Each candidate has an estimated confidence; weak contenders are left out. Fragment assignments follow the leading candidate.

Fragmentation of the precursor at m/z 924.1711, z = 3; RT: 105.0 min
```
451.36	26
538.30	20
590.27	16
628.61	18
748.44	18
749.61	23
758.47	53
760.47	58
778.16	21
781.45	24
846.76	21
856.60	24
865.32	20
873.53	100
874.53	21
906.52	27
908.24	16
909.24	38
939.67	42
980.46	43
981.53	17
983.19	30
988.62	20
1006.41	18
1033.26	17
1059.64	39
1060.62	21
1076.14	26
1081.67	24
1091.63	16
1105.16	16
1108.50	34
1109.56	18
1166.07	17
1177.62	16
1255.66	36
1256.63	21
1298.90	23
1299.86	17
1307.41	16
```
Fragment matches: b6+ = 873.53 | b5+ = 760.47 | b12++ = 758.47 | y8+ = 980.46 | b7+ or b17++ = 1059.64 | y10+ = 1255.66 | y9+ = 1108.50 | y6+ = 781.45 | y15++ = 856.60 | b21++ = 1298.90 | b6+ 13C = 874.53 | y10+ 13C = 1256.63 | y4+ = 538.30 | y9+ 13C = 1109.56 | y17++ = 1006.41 | y10++ = 628.61 | y8+ 13C = 981.53 | b3+ = 590.27
Top candidate: [TMTpro]-LGDAVIWGTGQLFQAQQDLLHR
P(correct): 99%
Elemental formula: C119[13C]7H197N33[15N]2O35
Calculated monoisotopic mass: 2769.4887 Da
Precursor error: +1.0 ppm
Explained intensity: 54%
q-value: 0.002
From protein: Nuclear pore complex protein Nup160 (NUP160, Q12769)
Species: Homo sapiens

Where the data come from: The biological source of the sample is Homo sapiens. Sample conditions: material: retina (macular punch inferior to fovea); mixed in multiplex: post-mortem interval 12 h and 18 h, 7 donors; fraction: high pH fraction 35% acetonitrile. Protease: trypsin. Fragment spectra were generated by CID and measured on Orbitrap Eclipse. Expect fragment mass errors of up to 0.5 m/z.